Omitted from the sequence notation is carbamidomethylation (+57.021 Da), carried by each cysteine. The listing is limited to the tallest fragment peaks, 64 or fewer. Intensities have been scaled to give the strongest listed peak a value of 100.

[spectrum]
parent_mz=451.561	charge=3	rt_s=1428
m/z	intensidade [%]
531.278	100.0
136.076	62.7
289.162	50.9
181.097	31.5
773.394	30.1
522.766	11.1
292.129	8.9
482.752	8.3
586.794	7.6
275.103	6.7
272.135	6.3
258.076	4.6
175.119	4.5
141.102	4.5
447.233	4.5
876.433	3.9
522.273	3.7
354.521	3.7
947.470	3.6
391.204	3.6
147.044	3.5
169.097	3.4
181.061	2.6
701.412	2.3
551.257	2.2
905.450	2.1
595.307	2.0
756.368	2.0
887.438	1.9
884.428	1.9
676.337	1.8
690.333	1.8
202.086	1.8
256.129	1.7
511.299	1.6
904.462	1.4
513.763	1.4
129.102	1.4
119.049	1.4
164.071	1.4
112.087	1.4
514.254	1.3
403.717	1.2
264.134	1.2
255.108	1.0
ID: YQPASVRFDNR
How sure: almost certain, 99%
PTMs: none; Formula: C59H89N19O18; Monoisotopic mass: 1351.6633 Da; Matched intensity: 76%; Precursor neutral mass: 1351.661 Da; Order not shown by the fragments: V6-R7, F8-D9
Peak annotations: 175.119 = y1 | 289.162 = y2 | 551.257 = y4 | 403.717 = y6^2 | 447.233 = y7^2 | 482.752 = y8^2 | 531.278 = y9^2 | 354.521 = y9^3 | 595.307 = y10^2 | 292.129 = b2 | 272.135 = y2-17 | 690.333 = y5-17 | 876.433 = y7-17 | 947.470 = y8-17 | 522.273 = y9-18^2 | 522.766 = y9-17^2 | 586.794 = y10-17^2 | 275.103 = b2-17 | 264.134 = a2 | 141.102 = PA-28 internal | 169.097 = PA internal | 256.129 = PAS internal | 511.299 = PASVR internal | 112.087 = imm(R-17) | 136.076 = imm(Y)

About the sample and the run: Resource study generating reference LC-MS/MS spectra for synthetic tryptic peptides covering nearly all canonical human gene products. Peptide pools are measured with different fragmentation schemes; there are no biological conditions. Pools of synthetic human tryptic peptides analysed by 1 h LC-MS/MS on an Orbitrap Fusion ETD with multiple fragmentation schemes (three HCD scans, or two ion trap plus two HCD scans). The sample: run type: standard. Fragmentation was done with HCD. The sample consists of synthetic peptides.